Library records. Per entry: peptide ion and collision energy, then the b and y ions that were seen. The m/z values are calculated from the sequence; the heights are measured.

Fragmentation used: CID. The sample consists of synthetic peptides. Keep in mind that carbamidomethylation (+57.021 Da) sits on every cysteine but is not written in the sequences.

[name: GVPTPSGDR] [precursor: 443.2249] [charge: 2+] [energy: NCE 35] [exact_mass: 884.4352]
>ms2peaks
1) 157.10:8 b2
2) 175.12:2 y1
3) 254.15:1 b3
4) 266.13:3 y5(2+)
5) 290.15:1 y2
6) 316.65:1 y6(2+)
7) 347.17:1 y3
8) 355.20:9 b4
9) 365.18:1000 y7(2+)
10) 434.20:146 y4
11) 452.25:1 b5
12) 531.25:35 y5
13) 539.28:1 b6
14) 596.30:1 b7
15) 632.30:4 y6
16) 711.33:2 b8
17) 729.35:53 y7
//

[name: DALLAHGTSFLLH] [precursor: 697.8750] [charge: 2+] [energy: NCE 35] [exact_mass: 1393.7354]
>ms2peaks
1) 187.07:2 b2
2) 269.16:119 y2
3) 300.16:269 b3
4) 311.17:15 b6(2+)
5) 359.20:13 y6(2+)
6) 382.24:71 y3
7) 390.21:10 b8(2+)
8) 413.24:150 b4
9) 433.72:21 b9(2+)
10) 456.24:251 y8(2+)
11) 484.28:151 b5
12) 491.76:125 y9(2+)
13) 507.26:45 b10(2+)
14) 529.31:75 y4
15) 548.30:235 y10(2+)
16) 563.80:72 b11(2+)
17) 604.84:182 y11(2+)
18) 616.35:172 y5
19) 620.34:139 b12(2+)
20) 621.34:441 b6
21) 640.36:495 y12(2+)
22) 678.36:308 b7
23) 717.39:115 y6
24) 774.41:696 y7
25) 779.40:148 b8
26) 866.44:69 b9
27) 911.47:766 y8
28) 982.51:587 y9
29) 1013.51:110 b10
30) 1095.59:103 y10
31) 1126.59:423 b11
32) 1208.68:9 y11
33) 1239.67:1000 b12
34) 1279.72:1 y12
//

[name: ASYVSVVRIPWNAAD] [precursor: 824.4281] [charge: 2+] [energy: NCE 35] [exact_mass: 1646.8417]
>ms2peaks
1) 276.12:7 y3
2) 322.14:12 b3
3) 390.16:18 y4
4) 421.21:22 b4
5) 431.74:6 b8(2+)
6) 488.28:7 b9(2+)
7) 508.24:19 b5
8) 521.28:11 y9(2+)
9) 576.24:19 y5
10) 607.31:40 b6
11) 614.33:10 y11(2+)
12) 629.85:13 b11(2+)
13) 673.29:969 y6
14) 686.87:75 b12(2+)
15) 706.38:61 b7
16) 722.39:391 b13(2+)
17) 745.39:60 y13(2+)
18) 757.91:646 b14(2+)
19) 786.38:298 y7
20) 862.48:269 b8
21) 942.48:178 y8
22) 975.56:1000 b9
23) 1041.55:136 y9
24) 1072.61:33 b10
25) 1140.62:49 y10
26) 1227.65:60 y11
27) 1258.69:54 b11
28) 1326.72:4 y12
29) 1372.74:30 b12
30) 1443.77:5 b13
31) 1576.81:3 y14
//

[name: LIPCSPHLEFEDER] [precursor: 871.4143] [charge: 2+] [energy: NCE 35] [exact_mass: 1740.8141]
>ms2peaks
1) 304.16:30 y2
2) 324.23:2 b3
3) 403.20:1 b7(2+)
4) 419.19:4 y3
5) 469.22:3 y7(2+)
6) 484.26:2 b4
7) 524.27:1 b9(2+)
8) 537.75:4 y8(2+)
9) 548.23:4 y4
10) 571.29:6 b5
11) 586.27:4 y9(2+)
12) 629.79:6 y10(2+)
13) 668.34:4 b6
14) 695.30:15 y5
15) 709.80:3 y11(2+)
16) 758.33:1000 y12(2+)
17) 784.36:2 b13(2+)
18) 805.40:6 b7
19) 814.87:6 y13(2+)
20) 824.34:14 y6
21) 918.49:7 b8
22) 937.43:6 y7
23) 1047.53:7 b9
24) 1074.49:4 y8
25) 1171.54:44 y9
26) 1194.60:5 b10
27) 1258.57:21 y10
28) 1323.64:7 b11
29) 1418.60:4 y11
30) 1438.67:21 b12
31) 1515.65:26 y12
32) 1567.71:3 b13
//

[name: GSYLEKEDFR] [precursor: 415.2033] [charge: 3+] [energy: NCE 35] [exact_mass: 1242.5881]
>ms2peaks
1) 145.06:149 b2
2) 175.12:23 y1
3) 219.11:8 y3(2+)
4) 308.12:81 b3
5) 322.19:265 y2
6) 339.68:28 b6(2+)
7) 347.68:98 y5(2+)
8) 404.20:100 b7(2+)
9) 412.20:3 y6(2+)
10) 421.21:15 b4
11) 437.21:93 y3
12) 461.71:87 b8(2+)
13) 468.74:748 y7(2+)
14) 535.25:6 b9(2+)
15) 550.25:1000 b5
16) 550.27:1000 y8(2+)
17) 566.26:80 y4
18) 593.79:9 y9(2+)
19) 678.35:9 b6
20) 694.35:2 y5
21) 807.39:2 b7
22) 823.39:2 y6
//

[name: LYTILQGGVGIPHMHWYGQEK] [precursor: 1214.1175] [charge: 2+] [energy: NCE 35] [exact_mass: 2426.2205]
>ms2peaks
1) 404.21:6 y3
2) 461.24:64 y4
3) 491.29:18 b4
4) 604.37:10 b5
5) 624.30:40 y5
6) 656.80:18 y10(2+)
7) 675.38:6 b13(2+)
8) 713.34:9 y11(2+)
9) 741.85:11 y12(2+)
10) 789.45:19 b7
11) 810.38:139 y6
12) 819.90:19 y14(2+)
13) 846.47:10 b8
14) 912.44:21 y16(2+)
15) 945.54:61 b9
16) 947.44:176 y7
17) 1002.56:43 b10
18) 1076.04:85 y19(2+)
19) 1076.54:139 b19(2+)
20) 1078.48:115 y8
21) 1115.65:114 b11
22) 1141.06:96 b20(2+)
23) 1157.58:39 y20(2+)
24) 1312.59:1000 y10
25) 1349.76:66 b13
26) 1425.67:62 y11
27) 1480.80:126 b14
28) 1482.69:339 y12
29) 1581.76:44 y13
30) 1617.86:105 b15
31) 1638.78:88 y14
32) 1695.81:208 y15
33) 1803.94:28 b16
34) 1823.86:36 y16
35) 1936.95:33 y17
36) 1967.00:44 b17
//